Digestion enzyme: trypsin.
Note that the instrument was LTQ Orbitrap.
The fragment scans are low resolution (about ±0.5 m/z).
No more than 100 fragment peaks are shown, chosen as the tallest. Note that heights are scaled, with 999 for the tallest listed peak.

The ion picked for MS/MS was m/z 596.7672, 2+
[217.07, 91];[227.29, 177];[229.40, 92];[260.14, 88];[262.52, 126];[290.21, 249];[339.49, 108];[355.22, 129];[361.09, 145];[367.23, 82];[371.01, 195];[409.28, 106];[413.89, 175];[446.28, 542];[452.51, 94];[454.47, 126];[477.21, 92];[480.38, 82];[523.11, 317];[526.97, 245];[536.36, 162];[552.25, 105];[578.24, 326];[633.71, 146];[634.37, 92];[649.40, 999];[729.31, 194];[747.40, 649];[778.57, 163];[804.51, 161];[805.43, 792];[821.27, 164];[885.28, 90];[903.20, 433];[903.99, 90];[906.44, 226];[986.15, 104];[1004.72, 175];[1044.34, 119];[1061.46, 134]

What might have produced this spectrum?
1. S[Phospho]FGDFIGVTGL, probability 99%

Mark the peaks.
| m/z | ion |
|---|---|
| 290.21 | y3 |
| 446.28 | y5 |
| 821.27 | y8 |
| 634.37 | b5 |
| 747.40 | b6 |
| 804.51 | b7 |
| 903.20 | b8 |
| 1061.46 | b10 |
| 217.07 | b2-H3PO4 |
| 536.36 | b5-H3PO4 |
| 649.40 | b6-H3PO4 |
| 729.31 | b6-H2O |
| 805.43 | b8-H3PO4 |
| 885.28 | b8-H2O |
| 906.44 | b9-H3PO4 |